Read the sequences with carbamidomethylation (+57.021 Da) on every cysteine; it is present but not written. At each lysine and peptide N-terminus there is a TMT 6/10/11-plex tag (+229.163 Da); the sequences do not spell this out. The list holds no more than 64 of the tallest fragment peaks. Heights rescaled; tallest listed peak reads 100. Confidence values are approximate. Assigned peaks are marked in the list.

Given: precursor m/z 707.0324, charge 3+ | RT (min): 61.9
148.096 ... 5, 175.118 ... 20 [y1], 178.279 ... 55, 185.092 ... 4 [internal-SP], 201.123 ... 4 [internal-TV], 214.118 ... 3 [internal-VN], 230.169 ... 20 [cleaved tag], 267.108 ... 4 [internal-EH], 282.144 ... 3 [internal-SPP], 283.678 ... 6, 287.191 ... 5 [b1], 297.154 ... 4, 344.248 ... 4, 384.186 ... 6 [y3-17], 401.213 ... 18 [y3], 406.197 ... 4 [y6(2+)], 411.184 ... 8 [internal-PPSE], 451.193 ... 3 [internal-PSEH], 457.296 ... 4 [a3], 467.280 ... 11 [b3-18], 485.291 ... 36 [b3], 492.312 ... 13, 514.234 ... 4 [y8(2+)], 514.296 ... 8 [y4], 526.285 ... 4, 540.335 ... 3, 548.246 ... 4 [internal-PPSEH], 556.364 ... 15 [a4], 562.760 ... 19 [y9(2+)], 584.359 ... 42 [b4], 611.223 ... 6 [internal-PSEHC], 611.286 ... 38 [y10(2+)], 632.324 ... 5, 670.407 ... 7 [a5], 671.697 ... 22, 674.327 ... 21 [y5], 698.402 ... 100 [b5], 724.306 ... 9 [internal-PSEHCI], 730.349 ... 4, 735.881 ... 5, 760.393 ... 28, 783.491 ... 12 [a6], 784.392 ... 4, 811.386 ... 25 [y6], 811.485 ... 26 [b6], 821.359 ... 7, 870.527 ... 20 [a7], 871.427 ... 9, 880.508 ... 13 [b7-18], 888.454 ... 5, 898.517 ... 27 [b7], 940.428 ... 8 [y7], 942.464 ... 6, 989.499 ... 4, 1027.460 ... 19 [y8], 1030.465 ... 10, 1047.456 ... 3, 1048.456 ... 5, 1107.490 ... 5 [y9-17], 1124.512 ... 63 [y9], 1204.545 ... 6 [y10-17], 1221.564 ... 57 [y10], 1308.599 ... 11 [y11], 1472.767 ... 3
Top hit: GPTVNLSPPSEHCIPER
Probability correct: 0.99
Calculated monoisotopic mass: 2118.0731 Da | Precursor error: +1.1 ppm | Share of listed intensity explained: 77% | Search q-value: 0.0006 | From protein: Prothrombin (F2, A0A8C0SEK6)

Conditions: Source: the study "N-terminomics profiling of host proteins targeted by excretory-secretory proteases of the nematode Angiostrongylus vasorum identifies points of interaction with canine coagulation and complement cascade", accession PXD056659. The study covers Canis lupus familiaris and Angiostrongylus vasorum. Protease for the digest: trypsin. Instrument used: Orbitrap Fusion Lumos. Fragmentation used: HCD.